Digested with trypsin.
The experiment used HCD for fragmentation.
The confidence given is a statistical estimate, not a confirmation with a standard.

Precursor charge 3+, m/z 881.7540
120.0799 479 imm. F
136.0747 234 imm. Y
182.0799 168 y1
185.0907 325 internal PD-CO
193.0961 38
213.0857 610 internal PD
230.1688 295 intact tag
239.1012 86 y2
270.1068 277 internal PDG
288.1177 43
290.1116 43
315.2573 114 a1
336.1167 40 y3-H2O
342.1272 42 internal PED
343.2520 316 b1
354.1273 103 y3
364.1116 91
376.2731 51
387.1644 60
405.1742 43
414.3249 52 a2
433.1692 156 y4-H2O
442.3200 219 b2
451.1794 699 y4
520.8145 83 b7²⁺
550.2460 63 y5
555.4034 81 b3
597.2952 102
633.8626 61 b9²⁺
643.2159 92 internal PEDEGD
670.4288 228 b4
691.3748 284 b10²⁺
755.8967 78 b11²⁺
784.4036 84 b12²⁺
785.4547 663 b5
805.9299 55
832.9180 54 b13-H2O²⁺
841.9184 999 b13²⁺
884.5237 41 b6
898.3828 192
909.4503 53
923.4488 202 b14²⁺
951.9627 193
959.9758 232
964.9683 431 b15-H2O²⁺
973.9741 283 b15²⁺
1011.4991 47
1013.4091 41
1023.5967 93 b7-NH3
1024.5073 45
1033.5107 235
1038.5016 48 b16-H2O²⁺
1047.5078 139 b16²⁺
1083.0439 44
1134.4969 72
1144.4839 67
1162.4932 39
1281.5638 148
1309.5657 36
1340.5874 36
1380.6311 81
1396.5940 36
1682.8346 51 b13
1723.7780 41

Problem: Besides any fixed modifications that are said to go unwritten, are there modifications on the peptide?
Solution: Yes, the peptide has a TMT 6/10/11-plex tag on the N-terminus.

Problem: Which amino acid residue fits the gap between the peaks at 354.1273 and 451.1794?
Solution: The separation is 97.0521, consistent with proline (P) at residue mass 97.0528.

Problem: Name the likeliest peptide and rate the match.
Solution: [TMT6plex]-LVIDDVRPEDEGDYTFVPDGY
Conf.: near certain

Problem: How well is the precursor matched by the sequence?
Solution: Calculated m/z 881.7603 implies an error of -7.1 ppm.

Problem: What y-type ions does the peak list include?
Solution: y1, y2, y3, y4 and y5.

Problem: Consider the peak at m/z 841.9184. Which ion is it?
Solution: Ion b13²⁺ is the peak at m/z 841.9184: the first 13 residues (LVIDDVRPEDEGD), charge 2+.